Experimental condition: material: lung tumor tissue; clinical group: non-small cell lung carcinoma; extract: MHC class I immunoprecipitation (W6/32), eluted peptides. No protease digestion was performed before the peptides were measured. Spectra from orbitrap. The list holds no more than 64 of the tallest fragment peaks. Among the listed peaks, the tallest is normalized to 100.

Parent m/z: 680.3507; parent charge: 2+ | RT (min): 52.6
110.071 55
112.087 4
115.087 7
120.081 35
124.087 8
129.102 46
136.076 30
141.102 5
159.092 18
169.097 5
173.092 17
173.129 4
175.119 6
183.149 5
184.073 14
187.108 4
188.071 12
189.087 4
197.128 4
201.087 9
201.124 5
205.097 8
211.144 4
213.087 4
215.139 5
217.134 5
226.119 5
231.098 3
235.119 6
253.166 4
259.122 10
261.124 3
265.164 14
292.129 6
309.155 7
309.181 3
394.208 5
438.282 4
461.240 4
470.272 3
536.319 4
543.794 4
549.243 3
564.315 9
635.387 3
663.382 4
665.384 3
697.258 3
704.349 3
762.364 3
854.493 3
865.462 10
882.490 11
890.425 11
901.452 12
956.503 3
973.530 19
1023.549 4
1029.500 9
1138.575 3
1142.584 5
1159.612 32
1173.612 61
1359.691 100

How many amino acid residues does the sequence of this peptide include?
Number of residues: 10.

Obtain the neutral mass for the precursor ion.
In daltons, 1358.687, from (m/z − 1.00728) × 2.

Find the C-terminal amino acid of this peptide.
W (tryptophan).

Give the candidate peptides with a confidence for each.
1. AEIRQQRWSW (confidence 0.99)

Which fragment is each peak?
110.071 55 n/a
112.087 4 immonium R-NH3
115.087 7 n/a
120.081 35 n/a
124.087 8 n/a
129.102 46 n/a
136.076 30 n/a
141.102 5 n/a
159.092 18 immonium W
169.097 5 n/a
173.092 17 a(2)
173.129 4 n/a
175.119 6 n/a
183.149 5 n/a
184.073 14 n/a
187.108 4 n/a
188.071 12 n/a
189.087 4 n/a
197.128 4 n/a
201.087 9 b(2)
201.124 5 n/a
205.097 8 y(1)
211.144 4 n/a
213.087 4 n/a
215.139 5 n/a
217.134 5 n/a
226.119 5 n/a
231.098 3 n/a
235.119 6 n/a
253.166 4 n/a
259.122 10 n/a
261.124 3 n/a
265.164 14 n/a
292.129 6 y(2)
309.155 7 n/a
309.181 3 n/a
394.208 5 n/a
438.282 4 n/a
461.240 4 n/a
470.272 3 b(4)
536.319 4 n/a
543.794 4 n/a
549.243 3 n/a
564.315 9 n/a
635.387 3 n/a
663.382 4 n/a
665.384 3 n/a
697.258 3 n/a
704.349 3 n/a
762.364 3 y(5)
854.493 3 a(7)
865.462 10 b(7)-NH3
882.490 11 b(7)
890.425 11 y(6)
901.452 12 n/a
956.503 3 n/a
973.530 19 n/a
1023.549 4 n/a
1029.500 9 y(7)-NH3
1138.575 3 b(9)-NH3
1142.584 5 y(8)-NH3
1159.612 32 y(8)
1173.612 61 n/a
1359.691 100 prec

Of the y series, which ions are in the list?
y1, y2, y5, y6 and y8.

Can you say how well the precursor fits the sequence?
Computed m/z 680.3495, giving +1.8 ppm error.

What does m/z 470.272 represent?
Ion: b(4). m/z: 470.272. Corresponds to the first 4 residues (AEIR), charge 1+.